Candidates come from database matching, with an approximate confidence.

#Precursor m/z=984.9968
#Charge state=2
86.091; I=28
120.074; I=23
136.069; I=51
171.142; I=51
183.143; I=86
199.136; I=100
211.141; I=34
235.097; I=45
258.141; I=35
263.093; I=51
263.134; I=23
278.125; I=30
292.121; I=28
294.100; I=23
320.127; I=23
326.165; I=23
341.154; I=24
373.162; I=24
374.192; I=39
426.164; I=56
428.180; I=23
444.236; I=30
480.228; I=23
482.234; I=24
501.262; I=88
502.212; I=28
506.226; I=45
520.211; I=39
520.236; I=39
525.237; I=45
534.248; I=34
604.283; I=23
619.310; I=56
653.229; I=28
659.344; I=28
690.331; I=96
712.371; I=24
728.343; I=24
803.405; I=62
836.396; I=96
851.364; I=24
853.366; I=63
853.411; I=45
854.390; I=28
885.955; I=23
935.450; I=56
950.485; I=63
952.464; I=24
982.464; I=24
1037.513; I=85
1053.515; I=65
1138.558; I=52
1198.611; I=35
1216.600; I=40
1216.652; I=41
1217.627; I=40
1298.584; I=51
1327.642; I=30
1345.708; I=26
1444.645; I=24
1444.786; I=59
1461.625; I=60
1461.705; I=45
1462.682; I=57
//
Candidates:
1. VVVPIYC[Carbamidomethyl]TSFLAVEEDK (confidence 0.99)
Formula: C90H141N19O28S
Monoisotopic mass: 1967.9914 Da
Error: -6.3 ppm
Bond coverage: 8 of 16
From protein: Calcium homeostasis endoplasmic reticulum protein (CHERP, Q8IWX8)
Ions assigned:
y4-H2O 502.212
y6 690.331
y7 803.405
y14 2+ 836.396
y16 2+ 935.450
y8 950.485
y9 1037.513
y10 1138.558
y11 1298.584
y12-NH3 1444.645

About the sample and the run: Material from Homo sapiens was analysed. Experimental condition: strain: induced pluripotent stem cell line 606A1, passage 46; material: cell lysate. Enzyme used for proteolysis: trypsin. Run on TripleTOF 5600.